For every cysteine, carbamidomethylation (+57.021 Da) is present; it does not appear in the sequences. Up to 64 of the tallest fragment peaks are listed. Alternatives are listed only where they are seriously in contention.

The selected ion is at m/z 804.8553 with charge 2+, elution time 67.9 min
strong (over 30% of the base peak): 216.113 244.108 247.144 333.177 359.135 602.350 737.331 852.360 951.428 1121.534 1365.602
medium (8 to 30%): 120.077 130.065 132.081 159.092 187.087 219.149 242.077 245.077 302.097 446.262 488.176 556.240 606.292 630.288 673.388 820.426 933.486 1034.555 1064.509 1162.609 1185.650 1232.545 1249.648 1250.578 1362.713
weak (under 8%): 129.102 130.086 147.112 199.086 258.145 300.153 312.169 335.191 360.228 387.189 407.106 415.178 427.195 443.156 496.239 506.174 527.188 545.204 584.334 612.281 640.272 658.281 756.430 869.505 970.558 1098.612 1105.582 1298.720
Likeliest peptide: GWDEGLVDMCIGEK (near certain)
Modifications: only the fixed ones; Theoretical neutral mass: 1607.6960 Da; Mass error: +0.0 ppm; Matched intensity: 66%; Bonds covered: 11 of 13; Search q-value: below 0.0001; Taxon: Sordaria macrospora; Measured neutral mass: 1607.696 Da
Interpreted peaks: 129.10 -> y1-H2O, 130.09 -> y1-NH3, 147.11 -> y1, 159.09 -> imm(W), 216.11 -> a2, 244.11 -> b2, 245.08 -> internal-DE, 258.15 -> y2-H2O, 300.15 -> internal-EGL, 302.10 -> internal-DEG, 333.18 -> y3, 359.14 -> b3, 407.11 -> internal-DMC, 446.26 -> y4, 488.18 -> b4, 506.17 -> internal-VDMC, 527.19 -> b5-H2O, 545.20 -> b5, 606.29 -> y5, 630.29 -> a6, 640.27 -> b6-H2O, 658.28 -> b6, 737.33 -> y6, 852.36 -> y7, 951.43 -> y8, 1064.51 -> y9, 1121.53 -> y10, 1250.58 -> y11, 1365.60 -> y12
Probably co-isolated: FVLSGATLM[+15.9949]APGLTSK, charge 2, m/z 804.94; its peaks: 247.14 -> b2, 335.19 -> y3, 360.23 -> b3, 602.35 -> y6, 673.39 -> y7, 820.43 -> y8, 1034.56 -> y10, 1162.61 -> y12, 1249.65 -> y13

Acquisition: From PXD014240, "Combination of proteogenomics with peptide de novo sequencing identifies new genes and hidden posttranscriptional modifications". Sampled organism(s): Sordaria macrospora. Conditions of this sample: strain: R19027 (wild type); genotype: wild type; genome: PRJNA391581; material: mycelium; time: 7 days; medium: BMM liquid medium; method: trypsin digestion, pH 8. Digestion of the proteins employed trypsin.